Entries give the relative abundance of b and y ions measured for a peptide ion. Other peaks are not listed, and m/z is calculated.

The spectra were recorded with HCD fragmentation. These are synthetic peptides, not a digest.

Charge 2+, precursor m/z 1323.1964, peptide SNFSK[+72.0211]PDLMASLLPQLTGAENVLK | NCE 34
147.113 9% "y1"
202.082 55% "b2"
349.151 29% "b3"
602.351 10% "y5"
831.457 16% "y8"
1169.652 100% "y11"
1282.737 20% "y12"

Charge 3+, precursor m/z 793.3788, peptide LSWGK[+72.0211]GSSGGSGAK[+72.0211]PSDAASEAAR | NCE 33
175.119 12% "y1"
201.123 6% "b2"
317.193 2% "y3"
444.224 2% "b4"
446.236 2% "y4"
487.731 12% "y10++"
533.268 7% "y5"
587.789 3% "y11++"
604.305 8% "y6"
644.340 1% "b5"
675.342 15% "y7"
695.334 4% "y14++"
790.369 10% "y8"
877.401 11% "y9"
974.454 100% "y10"
1174.570 4% "y11"
1204.559 5% "b13"

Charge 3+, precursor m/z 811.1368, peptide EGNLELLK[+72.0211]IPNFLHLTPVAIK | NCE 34
147.113 19% "y1"
187.071 9% "b2"
260.197 18% "y2"
301.114 44% "b3"
331.234 10% "y3"
414.198 9% "b4"
439.777 5% "y8++"
527.355 24% "y5"
543.241 6% "b5"
626.874 5% "y11++"
628.403 15% "y6"
656.325 5% "b6"
675.401 53% "y12++"
731.943 14% "y13++"
741.487 14% "y7"
832.001 6% "y14++"
878.546 27% "y8"
888.543 11% "y15++"
902.504 5% "b15++"
991.630 8% "y9"
1001.554 3% "b17++"
1138.698 5% "y10"
1349.794 100% "y12"
1462.878 13% "y13"

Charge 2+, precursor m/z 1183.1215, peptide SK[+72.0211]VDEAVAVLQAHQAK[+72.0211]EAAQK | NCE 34
147.113 15% "y1"
288.155 100% "b2"
387.224 39% "b3"
631.293 17% "b5"
702.330 17% "b6"
817.441 23% "y7"
1082.559 51% "y9"
1153.596 36% "y10"
1281.655 27% "y11"
1394.739 68% "y12"
1493.807 37% "y13"
1564.844 49% "y14"
1663.913 22% "y15"

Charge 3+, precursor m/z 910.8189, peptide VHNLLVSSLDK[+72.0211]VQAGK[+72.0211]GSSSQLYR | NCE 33
175.119 30% "y1"
237.135 22% "b2"
338.182 12% "y2"
351.178 18% "b3"
451.266 7% "y3"
464.262 15% "b4"
577.346 31% "b5"
579.325 9% "y4"
666.357 14% "y5"
676.414 41% "b6"
753.389 9% "y6"
840.421 21% "y7"
897.442 100% "y8"
1078.589 21% "b10"
1097.559 22% "y9"
1154.580 84% "y10"
1225.617 51% "y11"
1278.705 22% "b11"
1353.676 39% "y12"
1377.774 9% "b12"

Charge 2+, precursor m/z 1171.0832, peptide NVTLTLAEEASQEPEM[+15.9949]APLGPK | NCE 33
147.113 10% "y1"
214.119 35% "b2"
301.187 29% "y3"
315.166 20% "b3"
511.324 100% "y5"
529.298 18% "b5"
582.361 25% "y6"
713.419 14% "b7"
729.396 11% "y7"
955.492 76% "y9"
1084.534 22% "y10"
1212.593 9% "y11"
1299.625 27% "y12"
1370.662 21% "y13"
1628.747 11% "y15"
1699.784 22% "y16"

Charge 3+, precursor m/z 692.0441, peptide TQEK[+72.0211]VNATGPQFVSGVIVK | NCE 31
147.113 66% "y1"
230.114 60% "b2"
246.181 26% "y2"
359.265 18% "y3"
386.695 14% "b6++"
422.214 12% "b7++"
458.334 7% "y4"
515.355 6% "y5"
537.321 71% "y10++"
559.272 35% "b4"
565.832 15% "y11++"
602.387 100% "y6"
613.804 8% "b11++"
616.356 21% "y12++"
658.341 42% "b5"
687.338 12% "b12++"
701.456 67% "y7"
758.430 7% "y15++"
772.384 35% "b6"
780.389 2% "b14++"
843.421 25% "b7"
848.524 96% "y8"
944.468 11% "b8"
964.510 5% "b18++"
976.583 21% "y9"
1001.490 7% "b9"
1073.635 24% "y10"
1130.657 20% "y11"
1373.670 1% "b12"

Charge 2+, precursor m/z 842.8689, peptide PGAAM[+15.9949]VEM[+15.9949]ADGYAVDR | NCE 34
155.081 31% "b2"
175.119 56% "y1"
226.119 61% "b3"
290.146 14% "y2"
297.156 55% "b4"
444.191 38% "b5"
460.251 16% "y4"
543.260 17% "b6"
672.302 10% "b7"
680.336 100% "y6"
795.363 36% "y7"
866.400 32% "y8"
1013.436 15% "y9"
1142.478 40% "y10"
1241.547 23% "y11"
1388.582 10% "y12"
1395.592 13% "b14"

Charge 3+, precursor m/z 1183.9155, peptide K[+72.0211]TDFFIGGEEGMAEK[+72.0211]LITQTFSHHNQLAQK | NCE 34
147.113 64% "y1"
302.171 47% "b2"
346.208 13% "y3"
417.198 100% "b3"
564.266 38% "b4"
711.335 16% "b5"
838.453 36% "y7"
975.512 31% "y8"
1062.544 17% "y9"
1209.612 21% "y10"
1310.660 27% "y11"
1539.766 48% "y13"
1624.788 35% "y28++"
1652.850 32% "y14"
1765.934 22% "y15"

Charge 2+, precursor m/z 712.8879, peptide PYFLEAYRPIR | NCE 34
175.119 100% "y1"
261.123 74% "b2"
288.203 8% "y2"
385.256 20% "y3"
388.232 19% "y6++"
408.192 47% "b3"
521.276 9% "b4"
582.830 20% "y9++"
664.362 35% "y10++"
721.356 10% "b6"
775.457 16% "y6"
904.500 23% "y7"
1017.584 9% "y8"
1040.520 21% "b8"
1164.652 26% "y9"
1250.657 16% "b10"

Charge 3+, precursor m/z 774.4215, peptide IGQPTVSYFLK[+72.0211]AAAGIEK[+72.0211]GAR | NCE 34
171.113 9% "b2"
175.119 19% "y1"
246.156 4% "y2"
299.171 19% "b3"
303.178 13% "y3"
373.214 3% "y6++"
437.243 4% "y8++"
497.272 3% "b5"
503.294 18% "y4"
596.340 9% "b6"
632.336 29% "y5"
653.856 3% "b11++"
683.372 3% "b7"
745.420 16% "y6"
802.442 100% "y7"
846.436 5% "b8"
873.479 64% "y8"
944.516 51% "y9"
993.504 12% "b9"
1015.553 57% "y10"
1106.588 15% "b10"
1215.669 16% "y11"
1328.753 6% "y12"